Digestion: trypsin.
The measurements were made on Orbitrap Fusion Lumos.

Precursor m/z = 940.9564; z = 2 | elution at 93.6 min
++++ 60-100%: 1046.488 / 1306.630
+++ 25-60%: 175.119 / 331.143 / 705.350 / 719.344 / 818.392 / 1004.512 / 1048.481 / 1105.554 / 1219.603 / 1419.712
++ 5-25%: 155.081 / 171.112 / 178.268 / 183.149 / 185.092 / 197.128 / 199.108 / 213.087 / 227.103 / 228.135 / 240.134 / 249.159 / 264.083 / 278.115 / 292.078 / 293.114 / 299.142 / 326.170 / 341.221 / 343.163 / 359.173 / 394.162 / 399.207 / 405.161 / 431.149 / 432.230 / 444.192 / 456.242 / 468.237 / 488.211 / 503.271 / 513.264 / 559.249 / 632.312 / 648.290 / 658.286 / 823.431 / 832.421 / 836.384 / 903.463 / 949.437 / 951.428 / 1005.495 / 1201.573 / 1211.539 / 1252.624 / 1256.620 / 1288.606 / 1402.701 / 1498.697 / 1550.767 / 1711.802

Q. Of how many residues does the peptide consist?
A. 17 amino acid residues.

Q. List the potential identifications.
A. AVC(cam)MLSNTTAISEAWAR [0.99]

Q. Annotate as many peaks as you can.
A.
b2	171.112
y1	175.119
internal C(cam)M-CO	264.083
internal C(cam)M	292.078
b3	331.143
internal C(cam)ML	405.161
y3	432.230
y4	503.271
y5	632.312
y6	719.344
y7	832.421
y8	903.463
y9	1004.512
y10	1105.554
y11	1219.603
y12	1306.630
y13-NH3	1402.701
y13	1419.712
y14	1550.767

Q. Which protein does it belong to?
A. Tubulin/FtsZ 2-layer sandwich domain-containing protein (g.28699, A0A1B6EJZ0, Cuerna arida), residues 36 to 52.

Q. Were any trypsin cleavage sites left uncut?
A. None were missed.

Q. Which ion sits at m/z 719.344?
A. That's y6 at m/z 719.344, in other words the last 6 residues (SEAWAR), charge 1+.